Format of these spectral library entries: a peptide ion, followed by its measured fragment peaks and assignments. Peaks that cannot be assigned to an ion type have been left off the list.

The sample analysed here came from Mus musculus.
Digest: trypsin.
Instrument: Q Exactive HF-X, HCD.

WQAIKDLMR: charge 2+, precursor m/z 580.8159
84.0450 | 18 <imm. Q-NH3> / 84.0813 | 17 <imm. K-NH3> /
86.0970 | 100 <imm. L/I> / 159.0915 | 54 <imm. W> /
175.1190 | 37 <y1> / 298.1187 | 16 <b2-NH3> /
315.1442 | 18 <b2> / 386.1820 | 11 <b3> /
419.2451 | 14 <y3> / 478.7724 | 7 <y8-H2O(2+)> /
479.2668 | 11 <y8-NH3(2+)> / 487.7790 | 7 <y8(2+)> /
534.2699 | 11 <y4> / 572.3047 | 9 <p-NH3(2+)> /
662.3651 | 14 <y5> / 775.4526 | 12 <y6> /
846.4854 | 42 <y7> / 957.5160 | 3 <y8-NH3> /
974.5462 | 8 <y8>
Reliability: near certain

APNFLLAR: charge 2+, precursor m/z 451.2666
70.0658 | 100 <imm. P> / 86.0970 | 71 <imm. L/I> /
87.0558 | 19 <imm. N> / 120.0809 | 26 <imm. F> /
141.1022 | 46 <a2> / 169.0972 | 21 <b2> /
175.1190 | 30 <y1> / 212.1029 | 33 <int PN> /
246.1563 | 17 <y2> / 266.1139 | 6 <b3-NH3> /
283.1410 | 7 <b3> / 359.1707 | 9 <int PNF> /
359.2392 | 37 <y3> / 375.2042 | 4 <int NFL> /
415.7477 | 38 <y7(2+)> / 472.3240 | 37 <y4> /
543.2902 | 2 <b5> / 619.3924 | 38 <y5> /
716.4020 | 5 <y6-NH3> / 733.4353 | 50 <y6> /
830.4905 | 5 <y7>
Reliability: near certain

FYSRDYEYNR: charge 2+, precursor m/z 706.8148
112.0872 | 20 <imm. R-NH3> / 120.0810 | 57 <imm. F> /
136.0757 | 72 <imm. Y> / 175.1190 | 86 <y1> /
272.1357 | 15 <y2-NH3> / 283.1440 | 52 <a2> /
311.1392 | 15 <b2> / 435.1982 | 9 <y3-NH3> /
452.2259 | 28 <y3> / 669.2971 | 25 <b5> /
697.8082 | 23 <p-H2O(2+)> / 698.3067 | 100 <p-NH3(2+)> /
859.3583 | 20 <y6> / 961.4105 | 36 <b7> /
1085.4626 | 29 <y8-NH3> / 1124.4684 | 10 <b8> /
1238.5135 | 13 <b9>
Reliability: near certain